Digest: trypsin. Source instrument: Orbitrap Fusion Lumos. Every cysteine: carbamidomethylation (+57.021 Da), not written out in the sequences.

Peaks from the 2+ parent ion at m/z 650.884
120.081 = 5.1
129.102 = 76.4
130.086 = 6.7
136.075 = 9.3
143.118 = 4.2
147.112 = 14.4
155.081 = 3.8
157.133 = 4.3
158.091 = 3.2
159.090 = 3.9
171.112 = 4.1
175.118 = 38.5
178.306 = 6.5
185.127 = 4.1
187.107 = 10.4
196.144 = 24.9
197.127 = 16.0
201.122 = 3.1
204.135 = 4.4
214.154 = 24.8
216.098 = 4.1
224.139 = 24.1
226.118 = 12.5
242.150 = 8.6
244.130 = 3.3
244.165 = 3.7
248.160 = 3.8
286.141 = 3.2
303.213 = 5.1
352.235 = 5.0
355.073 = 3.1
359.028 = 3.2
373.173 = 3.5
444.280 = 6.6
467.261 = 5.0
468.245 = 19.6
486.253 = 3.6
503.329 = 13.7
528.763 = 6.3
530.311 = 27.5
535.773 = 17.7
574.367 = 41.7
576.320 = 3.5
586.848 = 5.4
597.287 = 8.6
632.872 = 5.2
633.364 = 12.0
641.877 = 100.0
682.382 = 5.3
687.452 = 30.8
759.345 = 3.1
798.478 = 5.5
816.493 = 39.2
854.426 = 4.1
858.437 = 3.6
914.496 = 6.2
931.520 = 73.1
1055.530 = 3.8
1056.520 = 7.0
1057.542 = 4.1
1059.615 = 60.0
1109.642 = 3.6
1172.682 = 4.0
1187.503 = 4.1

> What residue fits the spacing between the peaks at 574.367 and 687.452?
That is a gap of 113.085, so it matches leucine or isoleucine (L/I) (residue mass 113.084).

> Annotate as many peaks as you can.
{"147.112": "y1", "503.329": "y4", "574.367": "y5", "687.452": "y6", "816.493": "y7", "931.520": "y8", "129.102": "y1-H2O", "130.086": "y1-NH3", "798.478": "y7-H2O", "914.496": "y8-NH3", "352.235": "b3-H2O", "467.261": "b4-H2O", "468.245": "b4-NH3", "597.287": "b5-NH3", "641.877": "precursor-H2O²⁺", "157.133": "int. IA-CO", "185.127": "int. IA", "201.122": "int. SL", "214.154": "int. QL-CO", "242.150": "int. QL"}

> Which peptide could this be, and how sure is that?
KQLDEIARSLK
How sure: secure, 99%
Other possibilities: none in contention

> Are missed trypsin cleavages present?
2 missed: after K1 and R8.

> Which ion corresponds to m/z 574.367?
The ion y5 accounts for m/z 574.367: the last 5 residues (ARSLK), charge 1+.

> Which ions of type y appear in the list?
y1, y4, y5, y6, y7 and y8.

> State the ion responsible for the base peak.
Ion: precursor-H2O²⁺. m/z: 641.877. Corresponds to the whole peptide after loss of water.